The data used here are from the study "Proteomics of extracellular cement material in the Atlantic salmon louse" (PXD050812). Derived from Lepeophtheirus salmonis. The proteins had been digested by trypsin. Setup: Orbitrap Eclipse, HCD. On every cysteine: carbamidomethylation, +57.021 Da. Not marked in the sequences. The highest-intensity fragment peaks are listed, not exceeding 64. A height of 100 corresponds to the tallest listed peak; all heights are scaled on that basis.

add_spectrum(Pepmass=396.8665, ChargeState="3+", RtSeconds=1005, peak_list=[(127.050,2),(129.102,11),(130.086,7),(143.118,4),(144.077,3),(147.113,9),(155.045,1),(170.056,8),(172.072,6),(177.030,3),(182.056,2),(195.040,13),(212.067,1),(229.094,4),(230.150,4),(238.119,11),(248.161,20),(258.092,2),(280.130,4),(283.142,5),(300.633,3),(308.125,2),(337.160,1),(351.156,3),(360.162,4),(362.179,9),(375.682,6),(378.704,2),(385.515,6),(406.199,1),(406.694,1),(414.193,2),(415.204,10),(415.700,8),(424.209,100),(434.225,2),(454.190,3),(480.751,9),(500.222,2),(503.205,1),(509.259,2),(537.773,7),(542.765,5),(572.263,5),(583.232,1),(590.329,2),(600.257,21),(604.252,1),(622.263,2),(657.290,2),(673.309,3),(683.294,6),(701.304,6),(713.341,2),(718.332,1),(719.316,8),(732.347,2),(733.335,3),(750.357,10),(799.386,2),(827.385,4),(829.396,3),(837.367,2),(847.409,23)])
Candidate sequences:
* NGGLPCRGETK - highly likely
Modifications: only the fixed ones | Theoretical neutral mass: 1187.5717 Da | Precursor error: +5.0 ppm | Cleavages seen: 10 of 10 | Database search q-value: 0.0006 | Observed mass: 1187.578 Da
Explained peaks: 147.113 y1, 248.161 y2, 434.225 y4, 590.329 y5, 750.357 y6, 375.682 y6++, 847.409 y7, 424.209 y7++, 480.751 y8++, 509.259 y9++, 537.773 y10++, 172.072 b2, 229.094 b3, 406.694 b8++, 129.102 y1-H2O, 130.086 y1-NH3, 230.150 y2-H2O, 732.347 y6-H2O, 733.335 y6-NH3, 829.396 y7-H2O, 415.204 y7-H2O++, 415.700 y7-NH3++, 155.045 b2-NH3, 212.067 b3-NH3, 144.077 a2, 258.092 internal PC, 414.193 internal PCR, 503.205 internal CRGE, 600.257 internal PCRGE, 701.304 internal PCRGET